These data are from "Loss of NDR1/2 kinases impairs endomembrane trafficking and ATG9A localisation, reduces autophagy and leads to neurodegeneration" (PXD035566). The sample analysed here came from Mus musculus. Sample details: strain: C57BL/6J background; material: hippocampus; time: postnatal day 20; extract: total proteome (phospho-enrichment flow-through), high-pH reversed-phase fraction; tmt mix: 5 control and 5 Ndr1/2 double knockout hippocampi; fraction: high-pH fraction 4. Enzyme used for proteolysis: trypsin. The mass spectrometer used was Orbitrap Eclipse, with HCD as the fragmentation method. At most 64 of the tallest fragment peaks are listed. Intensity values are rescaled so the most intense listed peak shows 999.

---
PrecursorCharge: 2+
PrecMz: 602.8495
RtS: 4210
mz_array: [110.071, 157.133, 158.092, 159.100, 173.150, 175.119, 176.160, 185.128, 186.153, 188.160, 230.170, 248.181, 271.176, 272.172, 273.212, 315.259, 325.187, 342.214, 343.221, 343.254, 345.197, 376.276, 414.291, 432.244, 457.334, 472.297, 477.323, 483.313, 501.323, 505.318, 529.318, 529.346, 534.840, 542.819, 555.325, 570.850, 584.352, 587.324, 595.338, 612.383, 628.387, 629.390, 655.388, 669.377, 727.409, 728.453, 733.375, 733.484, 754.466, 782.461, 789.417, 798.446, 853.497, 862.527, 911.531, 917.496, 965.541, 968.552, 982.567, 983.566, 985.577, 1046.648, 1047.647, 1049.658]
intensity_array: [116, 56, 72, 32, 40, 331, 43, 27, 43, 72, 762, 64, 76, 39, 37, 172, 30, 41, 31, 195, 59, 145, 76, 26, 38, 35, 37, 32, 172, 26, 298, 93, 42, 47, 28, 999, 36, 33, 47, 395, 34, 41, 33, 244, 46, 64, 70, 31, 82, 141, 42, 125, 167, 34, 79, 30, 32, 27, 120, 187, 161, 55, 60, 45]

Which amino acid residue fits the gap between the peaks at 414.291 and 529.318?
Subtraction gives 115.027, which matches the residue mass of aspartate (D) (115.027).

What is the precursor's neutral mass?
Taking the proton mass 1.00728 off the m/z and then multiplying by 2 gives 1203.684 Da.

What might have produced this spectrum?
(+229.16)-LADM(+15.99)GIAIR
Estimated confidence: confident

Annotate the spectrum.
y1 175.119; y5 529.346; b1 343.254; b2 414.291; b3 529.318; b5 733.375; b7 917.496; y1-NH3 158.092; y2-NH3 271.176; y3-NH3 342.214; y6-CH4SO 612.383; y7-CH4SO 727.409; y8-CH4SO 798.446; b5-CH4SO 669.377; b6-CH4SO 782.461; b7-CH4SO 853.497; a1 315.259; a3 501.323; precursor-CH4SO++ 570.850; whole tag 230.170

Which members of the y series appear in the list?
y1 and y5.

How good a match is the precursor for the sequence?
Calculation gives m/z 602.8497, hence an error of -0.3 ppm.

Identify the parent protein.
RNA-splicing ligase RtcB homolog (Rtcb, Q99LF4), residues 452 to 460.